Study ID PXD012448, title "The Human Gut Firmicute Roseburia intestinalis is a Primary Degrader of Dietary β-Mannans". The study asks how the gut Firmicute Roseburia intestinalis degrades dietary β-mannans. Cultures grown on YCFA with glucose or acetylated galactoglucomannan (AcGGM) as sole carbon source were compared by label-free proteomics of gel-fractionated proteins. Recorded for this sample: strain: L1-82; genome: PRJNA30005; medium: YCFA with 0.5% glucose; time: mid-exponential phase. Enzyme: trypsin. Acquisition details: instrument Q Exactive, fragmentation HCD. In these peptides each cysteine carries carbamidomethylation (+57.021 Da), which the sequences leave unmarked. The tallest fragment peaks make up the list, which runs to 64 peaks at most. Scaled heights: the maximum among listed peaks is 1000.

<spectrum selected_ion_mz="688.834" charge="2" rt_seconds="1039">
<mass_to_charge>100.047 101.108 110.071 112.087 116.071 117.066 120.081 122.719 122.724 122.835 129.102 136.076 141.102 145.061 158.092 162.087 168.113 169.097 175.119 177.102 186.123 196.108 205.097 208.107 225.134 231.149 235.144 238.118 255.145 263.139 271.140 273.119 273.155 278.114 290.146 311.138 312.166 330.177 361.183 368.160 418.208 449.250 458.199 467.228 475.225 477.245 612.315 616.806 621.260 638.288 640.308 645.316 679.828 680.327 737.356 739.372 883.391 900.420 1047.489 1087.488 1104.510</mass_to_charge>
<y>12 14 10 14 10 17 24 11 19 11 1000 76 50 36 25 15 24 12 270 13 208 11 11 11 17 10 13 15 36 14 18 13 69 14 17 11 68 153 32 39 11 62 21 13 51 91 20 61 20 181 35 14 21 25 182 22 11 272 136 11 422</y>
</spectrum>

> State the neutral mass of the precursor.
1375.653 Da [(m/z − 1.00728) × 2].

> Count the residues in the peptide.
It contains 12 residues.

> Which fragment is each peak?
175.119: y1 | 290.146: y2 | 361.183: y3 | 475.225: y4 | 638.288: y5 | 737.356: y6 | 900.420: y7 | 1047.489: y8 | 1104.510: y9 | 616.806: y10^2 | 645.316: y11^2 | 145.061: b2 | 273.155: b3 | 330.177: b4 | 477.245: b5 | 640.308: b6 | 739.372: b7 | 158.092: y1-NH3 | 273.119: y2-NH3 | 458.199: y4-NH3 | 621.260: y5-NH3 | 883.391: y7-NH3 | 1087.488: y9-NH3 | 255.145: b3-H2O | 312.166: b4-H2O | 117.066: a2 | 449.250: a5 | 612.315: a6 | 679.828: precursor-H2O^2 | 177.102: int GF-CO | 186.123: int GK | 205.097: int GF | 235.144: int YV-CO | 263.139: int YV | 278.114: int YN | 311.138: int FY | 368.160: int GFY | 467.228: int GFYV | 101.108: immonium K | 112.087: immonium R-NH3 | 120.081: immonium F | 136.076: immonium Y | 680.327: precursor-H2O^2 13C

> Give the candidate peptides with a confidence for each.
SGKGFYVYNADR (almost certain)